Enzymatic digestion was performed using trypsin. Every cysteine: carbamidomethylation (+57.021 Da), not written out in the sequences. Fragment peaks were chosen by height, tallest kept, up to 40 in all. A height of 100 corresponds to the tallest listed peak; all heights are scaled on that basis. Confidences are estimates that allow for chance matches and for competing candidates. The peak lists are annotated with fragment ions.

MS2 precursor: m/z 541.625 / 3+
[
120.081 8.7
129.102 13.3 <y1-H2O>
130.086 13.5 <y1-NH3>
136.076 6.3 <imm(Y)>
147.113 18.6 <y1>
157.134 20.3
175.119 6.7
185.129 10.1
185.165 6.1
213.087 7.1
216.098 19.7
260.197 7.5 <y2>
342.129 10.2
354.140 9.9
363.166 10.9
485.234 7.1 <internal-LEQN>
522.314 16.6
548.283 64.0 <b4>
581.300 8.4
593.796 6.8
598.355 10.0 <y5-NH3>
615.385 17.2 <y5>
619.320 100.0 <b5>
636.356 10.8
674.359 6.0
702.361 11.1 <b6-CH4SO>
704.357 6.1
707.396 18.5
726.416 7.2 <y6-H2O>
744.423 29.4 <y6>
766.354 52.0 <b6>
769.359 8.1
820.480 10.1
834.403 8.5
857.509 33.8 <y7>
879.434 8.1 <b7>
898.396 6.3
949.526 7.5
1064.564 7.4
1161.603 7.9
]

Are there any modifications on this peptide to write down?
Yes, the peptide is modified: oxidation on M6.

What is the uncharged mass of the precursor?
Using (m/z − 1.00728) × 3, the mass is 1621.853 Da.

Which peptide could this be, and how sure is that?
RLYDAM(ox)LEQNLIK
Est. probability: 0.99
Probable second peptide in the scan: SQFVPDEIANPHIR (3+, m/z 541.61): y1 175.119, b2 216.098, b3 363.166, y4 522.314, y5 636.356, y6 707.396, y7 820.480, y8 949.526, y10 1161.603